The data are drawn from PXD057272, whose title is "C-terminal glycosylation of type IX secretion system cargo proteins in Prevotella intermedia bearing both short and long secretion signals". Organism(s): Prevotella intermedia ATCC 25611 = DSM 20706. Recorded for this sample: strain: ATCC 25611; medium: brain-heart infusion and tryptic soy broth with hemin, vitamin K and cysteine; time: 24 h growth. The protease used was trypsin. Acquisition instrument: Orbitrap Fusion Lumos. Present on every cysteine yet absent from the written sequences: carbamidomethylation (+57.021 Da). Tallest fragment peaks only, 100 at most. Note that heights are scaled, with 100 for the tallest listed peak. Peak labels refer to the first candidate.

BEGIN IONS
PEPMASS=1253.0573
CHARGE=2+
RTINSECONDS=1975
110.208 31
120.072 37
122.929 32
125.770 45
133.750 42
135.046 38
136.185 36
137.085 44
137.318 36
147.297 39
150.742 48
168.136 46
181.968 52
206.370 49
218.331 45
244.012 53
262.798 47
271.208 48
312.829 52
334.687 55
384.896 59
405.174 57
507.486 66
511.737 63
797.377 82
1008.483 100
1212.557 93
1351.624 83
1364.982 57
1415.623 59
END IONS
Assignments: 1212.557 = y11, 1008.483 = b8
Ranked matches:
1. AKEQFEQFGPMMGLSNMGDM[Oxidation]IK, outside chance, 30%
2. AKEQFEQFGPMMGLSNM[Oxidation]GDMIK, outside chance, 25%
Precursor neutral mass: 2504.100 Da